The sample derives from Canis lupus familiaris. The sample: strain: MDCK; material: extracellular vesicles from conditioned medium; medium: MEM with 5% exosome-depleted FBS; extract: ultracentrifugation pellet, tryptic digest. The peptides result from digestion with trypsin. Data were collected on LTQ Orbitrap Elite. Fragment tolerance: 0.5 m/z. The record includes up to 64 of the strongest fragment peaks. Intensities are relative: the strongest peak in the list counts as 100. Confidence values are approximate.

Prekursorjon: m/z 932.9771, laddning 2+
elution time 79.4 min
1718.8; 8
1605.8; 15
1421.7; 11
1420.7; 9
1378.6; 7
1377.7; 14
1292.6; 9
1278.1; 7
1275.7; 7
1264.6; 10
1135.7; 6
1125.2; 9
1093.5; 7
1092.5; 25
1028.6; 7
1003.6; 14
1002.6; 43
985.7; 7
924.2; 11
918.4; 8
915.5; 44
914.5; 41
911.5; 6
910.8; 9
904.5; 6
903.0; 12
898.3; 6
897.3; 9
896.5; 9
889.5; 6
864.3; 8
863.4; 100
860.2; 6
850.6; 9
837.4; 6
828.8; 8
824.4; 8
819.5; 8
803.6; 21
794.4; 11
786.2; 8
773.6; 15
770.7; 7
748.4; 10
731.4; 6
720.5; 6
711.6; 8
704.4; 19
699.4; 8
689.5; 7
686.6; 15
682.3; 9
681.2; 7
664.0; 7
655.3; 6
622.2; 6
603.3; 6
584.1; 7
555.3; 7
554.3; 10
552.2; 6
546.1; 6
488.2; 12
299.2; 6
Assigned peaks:
ion	m/z
y6	686.6
y7	773.6
y9	1002.6
y12	1377.7
y12^2	689.5
b4	488.2
b6	748.4
b7	863.4
b9	1092.5
b11	1292.6
b12	1420.7
b14	1605.8
b14^2	803.6
b15	1718.8
y9-17	985.7
b6-17	731.4
b11-17	1275.7
b14-18^2	794.4
a6	720.5
a11	1264.6
precursor-18^2	924.2
b7 13C	864.3
y9 13C	1003.6
b9 13C	1093.5
y12 13C	1378.6
Candidates: {"TRETPYDTQSLQNALK": "99%"}
Modifications: none
Formula: C79H129N23O29
Calculated monoisotopic mass: 1863.9327 Da
Matched intensity: 52%
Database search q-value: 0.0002
Precursor neutral mass: 1863.940 Da
Order not fixed by the main ion series: T1-T4, P5-Y6, T8-Q9, N13-A14